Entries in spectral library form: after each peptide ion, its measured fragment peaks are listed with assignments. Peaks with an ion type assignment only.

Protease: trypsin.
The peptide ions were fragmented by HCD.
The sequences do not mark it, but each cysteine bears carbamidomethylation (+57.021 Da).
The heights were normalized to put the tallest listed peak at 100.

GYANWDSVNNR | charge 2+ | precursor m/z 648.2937
136.076	100	imm. Y
158.093	13	y(1)-NH3+
159.092	70	imm. W
175.119	45	y(1)+
193.097	51	a(2)+
221.093	23	b(2)+
292.131	8	b(3)+
403.202	13	y(3)+
589.310	25	y(5)+
704.334	24	y(6)+
890.419	17	y(7)+
1075.502	7	y(9)+
Conf.: 0.99

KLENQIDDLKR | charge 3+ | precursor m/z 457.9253
175.120	22	y(1)+
208.653	25	y(3)++
266.167	11	y(4)++
303.212	15	y(2)+
416.299	22	y(3)+
452.247	17	prec-NH3+++
468.244	20	b(4)-NH3+
501.267	16	y(8)++
531.329	32	y(4)+
596.302	30	b(5)-NH3+
613.329	14	b(5)+
628.345	23	y(5)-H2O+
646.353	100	y(5)+
759.430	21	y(6)+
Conf.: 0.98

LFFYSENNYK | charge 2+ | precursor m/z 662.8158
147.113	42	y(1)+
229.094	10	NN internal
233.165	100	a(2)+
261.160	56	b(2)+
310.177	8	y(2)+
424.221	10	y(3)+
521.238	9	y(4)-NH3+
538.268	13	y(4)+
667.307	12	y(5)+
754.338	53	y(6)+
917.404	45	y(7)+
1047.444	8	y(8)-NH3+
1064.468	60	y(8)+
1211.544	9	y(9)+
Conf.: 0.99